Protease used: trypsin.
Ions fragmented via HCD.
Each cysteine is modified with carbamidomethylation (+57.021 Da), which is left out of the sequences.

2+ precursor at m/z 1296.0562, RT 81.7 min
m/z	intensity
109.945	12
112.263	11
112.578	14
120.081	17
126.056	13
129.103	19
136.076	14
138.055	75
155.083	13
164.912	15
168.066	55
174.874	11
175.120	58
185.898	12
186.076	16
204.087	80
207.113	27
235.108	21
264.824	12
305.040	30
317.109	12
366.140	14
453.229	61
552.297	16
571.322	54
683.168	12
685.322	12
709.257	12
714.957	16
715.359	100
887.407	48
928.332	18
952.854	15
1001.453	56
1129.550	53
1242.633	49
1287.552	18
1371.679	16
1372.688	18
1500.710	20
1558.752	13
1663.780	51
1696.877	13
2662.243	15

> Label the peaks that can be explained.
175.12 y1 +R, 453.23 y3 +FM, 552.30 y4 +V, 715.36 y5 +Y, 887.41 y7 +GD, 1001.45 y8 +N, 1129.55 y9 +K, 1242.63 y10 +L, 1371.68 y11 +E, 1500.71 y12 +E, 1663.78 y13 +Y, 235.11 b2 +SF, 928.33 b8, 207.11 a2, 1287.55 p-17^2, 317.11 internal NSD, 120.08 imm F, 136.08 imm Y, 1372.69 y11 13C

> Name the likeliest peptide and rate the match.
SFNSDDFDYEELKNGDYVFMR (very high)

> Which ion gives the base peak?
m/z 715.359, ion y5, the last 5 residues (YVFMR), charge 1+.

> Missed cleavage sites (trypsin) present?
Yes, 1; the enzyme did not cut after K13.